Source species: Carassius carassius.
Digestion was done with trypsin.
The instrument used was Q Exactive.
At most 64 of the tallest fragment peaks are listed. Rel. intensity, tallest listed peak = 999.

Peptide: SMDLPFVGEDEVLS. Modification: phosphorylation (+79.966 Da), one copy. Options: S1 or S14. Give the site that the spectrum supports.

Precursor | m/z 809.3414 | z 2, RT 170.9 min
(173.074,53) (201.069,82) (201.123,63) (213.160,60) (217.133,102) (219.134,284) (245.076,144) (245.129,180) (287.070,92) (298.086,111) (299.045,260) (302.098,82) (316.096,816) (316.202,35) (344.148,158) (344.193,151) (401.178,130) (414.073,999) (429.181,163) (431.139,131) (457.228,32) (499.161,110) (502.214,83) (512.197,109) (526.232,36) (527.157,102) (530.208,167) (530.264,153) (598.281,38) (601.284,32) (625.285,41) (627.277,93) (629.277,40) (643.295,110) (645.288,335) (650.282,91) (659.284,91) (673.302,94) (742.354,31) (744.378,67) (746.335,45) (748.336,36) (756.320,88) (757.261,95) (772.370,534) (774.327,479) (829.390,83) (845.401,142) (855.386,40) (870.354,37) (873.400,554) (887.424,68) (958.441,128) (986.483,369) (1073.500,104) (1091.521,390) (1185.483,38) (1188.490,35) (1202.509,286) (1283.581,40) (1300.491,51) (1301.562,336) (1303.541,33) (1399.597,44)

Checked against y2 at 219.134, b3 at 414.073 and y10 at 1091.521: S1 fits, no fit for S14. Answer: S1 (S[+79.9663]MDLPFVGEDEVLS).

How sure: 99%
Peak labels:
414.07	b3
316.10	b3-H3PO4
772.37	b7-H3PO4
1091.52	y10
1301.56	b12-H3PO4
645.29	internal PFVGED
1202.51	b11-H3PO4
219.13	y2
299.05	b2
245.13	internal PF
429.18	b4-H3PO4
344.15	internal DEV
530.26	internal PFVGE
245.08	internal ED
431.14	internal GEDE
958.44	b9-H3PO4
499.16	a4
527.16	b4
217.13	internal PF-CO
673.30	b6-H3PO4
829.39	b8-H3PO4
201.07	b2-H3PO4
302.10	internal GED
201.12	y2-H2O
213.16	internal VL
1300.49	b11
870.35	b7
748.34	y7
526.23	b5-H3PO4
457.23	internal DEVL